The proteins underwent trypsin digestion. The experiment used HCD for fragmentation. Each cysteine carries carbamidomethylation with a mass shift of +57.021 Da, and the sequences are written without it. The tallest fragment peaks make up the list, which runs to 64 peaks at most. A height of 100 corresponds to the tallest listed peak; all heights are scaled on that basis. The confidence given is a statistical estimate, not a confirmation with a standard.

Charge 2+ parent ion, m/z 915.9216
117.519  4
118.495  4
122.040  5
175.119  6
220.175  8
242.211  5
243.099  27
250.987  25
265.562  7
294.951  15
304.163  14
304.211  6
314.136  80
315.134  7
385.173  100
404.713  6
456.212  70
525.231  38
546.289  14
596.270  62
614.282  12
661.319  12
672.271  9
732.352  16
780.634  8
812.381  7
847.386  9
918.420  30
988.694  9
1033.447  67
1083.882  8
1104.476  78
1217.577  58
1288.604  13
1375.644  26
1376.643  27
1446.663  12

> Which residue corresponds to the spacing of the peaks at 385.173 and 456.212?
The interval measures 71.039 and matches alanine (A), residue mass 71.037.

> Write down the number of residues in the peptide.
It contains 18 residues.

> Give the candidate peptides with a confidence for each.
{"[+42.0106]-AEAAASALADADADLEER": 0.99}

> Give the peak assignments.
175.119: y1 | 243.099: b2 | 304.163: y2 | 314.136: b3 | 385.173: b4 | 456.212: b5 | 525.231: b6-H2O | 546.289: y4 | 596.270: b7-H2O | 614.282: b7 | 661.319: y5 | 732.352: y6 | 847.386: y7 | 918.420: y8 | 1033.447: y9 | 1104.476: y10 | 1217.577: y11 | 1288.604: y12 | 1375.644: y13 | 1376.643: y13 iso1 | 1446.663: y14